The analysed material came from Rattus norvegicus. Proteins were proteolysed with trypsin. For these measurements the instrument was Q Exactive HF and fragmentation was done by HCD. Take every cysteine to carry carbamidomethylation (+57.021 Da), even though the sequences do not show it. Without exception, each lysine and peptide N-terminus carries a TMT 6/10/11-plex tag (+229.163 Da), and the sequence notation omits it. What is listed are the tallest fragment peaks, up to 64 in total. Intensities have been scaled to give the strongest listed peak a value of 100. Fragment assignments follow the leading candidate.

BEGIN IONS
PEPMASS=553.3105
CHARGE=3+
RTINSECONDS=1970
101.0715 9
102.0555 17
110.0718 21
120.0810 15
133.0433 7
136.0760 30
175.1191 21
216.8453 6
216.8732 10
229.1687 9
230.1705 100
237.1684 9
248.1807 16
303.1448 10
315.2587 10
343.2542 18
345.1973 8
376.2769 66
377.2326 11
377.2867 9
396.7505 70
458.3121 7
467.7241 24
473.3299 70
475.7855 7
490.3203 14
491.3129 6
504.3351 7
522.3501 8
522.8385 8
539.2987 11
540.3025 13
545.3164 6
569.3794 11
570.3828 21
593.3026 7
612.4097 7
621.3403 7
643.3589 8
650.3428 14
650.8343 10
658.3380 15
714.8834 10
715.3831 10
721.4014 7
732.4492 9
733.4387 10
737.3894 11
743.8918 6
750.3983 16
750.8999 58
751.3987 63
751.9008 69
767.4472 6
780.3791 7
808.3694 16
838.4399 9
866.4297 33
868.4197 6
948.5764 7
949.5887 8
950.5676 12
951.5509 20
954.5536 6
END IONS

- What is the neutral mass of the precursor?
  It is 1656.910 Da, since (m/z − 1.00728) × 3 gives that value.

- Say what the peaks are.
  immonium E (102.0555), immonium F (120.0810), immonium C(cam) (133.0433), immonium Y (136.0760), cleaved tag (230.1705), y2++ (237.1684), a1+ (315.2587), b1+ (343.2542), y1+ (376.2769), y4++ (396.7505), y2+ (473.3299), b2+ (490.3203), b7++ (593.3026), y3-NH3+ (612.4097), y8++ (658.3380), b4+ (737.3894), a5+ (838.4399), b5+ (866.4297)

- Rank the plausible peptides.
  LFCSEYRPK, 99%

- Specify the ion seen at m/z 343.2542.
  The ion observed at m/z 343.2542 is b1+. It represents the first residue (L), charge 1+.